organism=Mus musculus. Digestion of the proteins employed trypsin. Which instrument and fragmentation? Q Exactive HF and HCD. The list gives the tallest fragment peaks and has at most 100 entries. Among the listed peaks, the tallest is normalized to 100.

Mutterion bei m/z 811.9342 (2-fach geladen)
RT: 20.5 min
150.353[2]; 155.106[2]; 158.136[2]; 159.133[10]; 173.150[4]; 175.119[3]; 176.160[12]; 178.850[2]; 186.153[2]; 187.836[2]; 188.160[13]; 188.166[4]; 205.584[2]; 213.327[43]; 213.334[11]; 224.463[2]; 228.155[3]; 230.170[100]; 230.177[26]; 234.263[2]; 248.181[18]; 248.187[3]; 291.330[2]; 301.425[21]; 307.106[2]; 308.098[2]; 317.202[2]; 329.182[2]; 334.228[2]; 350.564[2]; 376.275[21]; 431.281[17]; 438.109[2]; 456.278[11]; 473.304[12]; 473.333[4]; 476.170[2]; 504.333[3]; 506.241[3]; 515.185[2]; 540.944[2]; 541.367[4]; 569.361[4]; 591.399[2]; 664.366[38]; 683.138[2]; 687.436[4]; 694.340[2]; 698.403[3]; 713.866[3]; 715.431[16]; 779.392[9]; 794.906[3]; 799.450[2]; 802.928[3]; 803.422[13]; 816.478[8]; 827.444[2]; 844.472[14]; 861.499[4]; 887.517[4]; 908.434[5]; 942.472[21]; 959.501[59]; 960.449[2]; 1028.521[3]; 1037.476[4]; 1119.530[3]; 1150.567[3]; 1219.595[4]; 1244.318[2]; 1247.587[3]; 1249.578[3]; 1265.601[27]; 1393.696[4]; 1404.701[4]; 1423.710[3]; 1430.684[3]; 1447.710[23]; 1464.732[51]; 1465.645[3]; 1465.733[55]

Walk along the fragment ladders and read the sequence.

Precursor m/z 811.9342, charge 2+, neutral mass 1621.854 Da.

y ions read from the C-terminal end; the starting point is water plus a proton (19.018):
y1 376.275: +357.257 = K(+229.16)
y2 504.333: +128.058 = Q
y3 664.366: +160.033 = C(+57.02)
y4 779.392: +115.026 = D
y5 908.434: +129.042 = E
y6 1037.476: +129.042 = E
y7 1150.567: +113.091 = L/I
What is left from the last y ion to MH+: 472.29 = a gap, perhaps R + S, after taking off the terminal +229.16

The b ions, taken from the N-terminus, build up from a proton (1.007):
b1 317.202: +316.195 = S with the terminal +229.16
b2 473.304: +156.102 = R
b4 715.431: +242.127 = a gap, perhaps E + L/I
b5 844.472: +129.041 = E
b6 959.501: +115.029 = D
b7 1119.530: +160.029 = C(+57.02)
b8 1247.587: +128.057 = Q
What is left from the last b ion to MH+ less water: 357.26 = K(+229.16)

The spectrum is assigned to (tmt)-SRIEEDC(cam)QK(tmt), calculated mass 1621.850 Da. These steps cannot tell L from I.

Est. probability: 0.99
Matched peaks: 230.170 (whole tag) | 317.202 (b1) | 376.275 (y1) | 456.278 (b2-NH3) | 473.304 (b2) | 504.333 (y2) | 569.361 (b3-NH3) | 664.366 (y3) | 687.436 (a4) | 698.403 (b4-NH3) | 715.431 (b4) | 779.392 (y4) | 802.928 (p-H2O(2+)) | 803.422 (p-NH3(2+)) | 816.478 (a5) | 827.444 (b5-NH3) | 844.472 (b5) | 908.434 (y5) | 942.472 (b6-NH3) | 959.501 (b6) | 1037.476 (y6) | 1119.530 (b7) | 1150.567 (y7) | 1219.595 (a8) | 1247.587 (b8)